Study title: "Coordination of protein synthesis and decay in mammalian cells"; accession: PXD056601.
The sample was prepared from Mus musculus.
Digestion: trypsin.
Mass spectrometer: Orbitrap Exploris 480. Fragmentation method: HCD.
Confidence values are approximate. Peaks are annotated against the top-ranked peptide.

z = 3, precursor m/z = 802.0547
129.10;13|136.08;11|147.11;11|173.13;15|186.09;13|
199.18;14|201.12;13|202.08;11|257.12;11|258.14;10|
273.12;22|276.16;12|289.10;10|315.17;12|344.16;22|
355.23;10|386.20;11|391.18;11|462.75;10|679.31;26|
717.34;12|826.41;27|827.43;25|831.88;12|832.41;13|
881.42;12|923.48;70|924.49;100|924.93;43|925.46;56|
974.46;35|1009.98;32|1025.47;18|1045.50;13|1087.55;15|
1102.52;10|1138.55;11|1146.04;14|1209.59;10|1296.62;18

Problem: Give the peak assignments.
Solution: y1 at 147.11, y2 at 276.16, y3 at 391.18, y5 at 679.31, y8 at 1025.47, y9 at 1138.55, y10 at 1209.59, y11 at 1296.62, y12++ at 717.34, y14++ at 831.88, y15++ at 881.42, y16++ at 924.93, y17++ at 974.46, y18++ at 1009.98, y19++ at 1045.50, y20++ at 1102.52, y21++ at 1146.04, b2 at 201.12, b3 at 315.17, b4 at 386.20, y1-H2O at 129.10, y2-H2O at 258.14, a2 at 173.13, internal NA at 186.09, internal SN at 202.08, internal NAA at 257.12, internal SNA at 273.12, internal SNAA at 344.16

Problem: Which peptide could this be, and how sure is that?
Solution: {"ISNAAVSVNDHSALAQFC(cam)KDEK": "99%"}

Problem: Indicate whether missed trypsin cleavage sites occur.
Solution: Missed after K19; count 1.